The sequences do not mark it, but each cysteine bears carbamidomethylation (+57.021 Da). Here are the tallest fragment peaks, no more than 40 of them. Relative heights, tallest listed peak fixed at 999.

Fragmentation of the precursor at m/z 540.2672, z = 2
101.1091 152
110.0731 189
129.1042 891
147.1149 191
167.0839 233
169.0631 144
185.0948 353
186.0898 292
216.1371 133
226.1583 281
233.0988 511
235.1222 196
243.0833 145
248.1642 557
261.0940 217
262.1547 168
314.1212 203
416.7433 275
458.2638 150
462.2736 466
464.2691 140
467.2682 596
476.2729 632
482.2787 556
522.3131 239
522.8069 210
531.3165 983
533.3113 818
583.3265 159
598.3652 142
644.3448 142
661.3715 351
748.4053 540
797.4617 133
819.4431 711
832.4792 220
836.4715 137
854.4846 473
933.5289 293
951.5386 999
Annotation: 233.0988 [a2], 243.0833 [b2-18], 261.0940 [b2], 262.1547 [y2], 314.1212 [b3-18], 462.2736 [y4], 533.3113 [y5], 644.3448 [y6-17], 661.3715 [y6], 748.4053 [y7], 819.4431 [y8]
Candidates, best first:
- EMASQASLSR - firm
PTMs: none | Precursor mass error: +11.2 ppm | Explained intensity: 30% | Cleavages seen: 6 of 9 | Order not fixed by the main ion series: E1-M2, S7-L8, S9-R10

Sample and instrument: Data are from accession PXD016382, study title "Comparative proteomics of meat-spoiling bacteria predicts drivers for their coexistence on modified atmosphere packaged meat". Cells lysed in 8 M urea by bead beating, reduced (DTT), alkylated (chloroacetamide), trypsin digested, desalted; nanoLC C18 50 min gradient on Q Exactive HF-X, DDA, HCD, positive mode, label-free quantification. Sample conditions: material: bacterial cells; medium: meat simulation medium; time: exponential growth phase. Protein cleavage by trypsin. Spectra were acquired by HCD fragmentation; the instrument was Q Exactive HF-X.